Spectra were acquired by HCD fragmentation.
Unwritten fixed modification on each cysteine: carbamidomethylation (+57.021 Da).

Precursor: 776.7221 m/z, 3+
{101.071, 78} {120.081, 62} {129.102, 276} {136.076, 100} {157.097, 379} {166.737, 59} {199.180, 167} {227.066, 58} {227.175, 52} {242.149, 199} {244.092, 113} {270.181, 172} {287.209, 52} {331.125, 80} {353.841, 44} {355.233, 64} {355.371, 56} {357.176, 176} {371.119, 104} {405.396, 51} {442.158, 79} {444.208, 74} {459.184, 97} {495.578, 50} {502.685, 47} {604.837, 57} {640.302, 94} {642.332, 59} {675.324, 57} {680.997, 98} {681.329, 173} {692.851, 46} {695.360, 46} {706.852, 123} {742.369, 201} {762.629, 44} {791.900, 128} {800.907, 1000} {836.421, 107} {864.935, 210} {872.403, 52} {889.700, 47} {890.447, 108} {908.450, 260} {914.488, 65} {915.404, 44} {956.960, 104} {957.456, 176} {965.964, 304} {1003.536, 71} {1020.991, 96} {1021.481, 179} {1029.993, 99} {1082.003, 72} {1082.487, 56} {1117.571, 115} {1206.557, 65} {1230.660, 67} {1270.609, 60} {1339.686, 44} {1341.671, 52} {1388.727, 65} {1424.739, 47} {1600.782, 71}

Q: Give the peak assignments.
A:
640.30 → y_6
890.45 → y_8
1003.54 → y_9
1117.57 → y_10
1230.66 → y_11
1388.73 → y_13
800.91 → y_15 2+
836.42 → y_16 2+
864.94 → y_17 2+
908.45 → y_18 2+
965.96 → y_19 2+
1029.99 → y_20 2+
157.10 → b_1
270.18 → b_2
791.90 → y_15-H2O 2+
956.96 → y_19-H2O 2+
957.46 → y_19-NH3 2+
1020.99 → y_20-H2O 2+
1021.48 → y_20-NH3 2+
129.10 → a_1
199.18 → int II-CO
227.18 → int II
242.15 → int LQ
244.09 → int QD
331.13 → int QDS
357.18 → int LQD
444.21 → int LQDS
101.07 → Q immonium

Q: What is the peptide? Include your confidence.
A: [Carbamyl]-LLQDSGAPDGTLNIIHGQHEAV (almost certain, 99%)

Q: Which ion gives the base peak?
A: The peak at m/z 800.907 is assigned to y_15 2+, which represents the last 15 residues (PDGTLNIIHGQHEAV), charge 2+.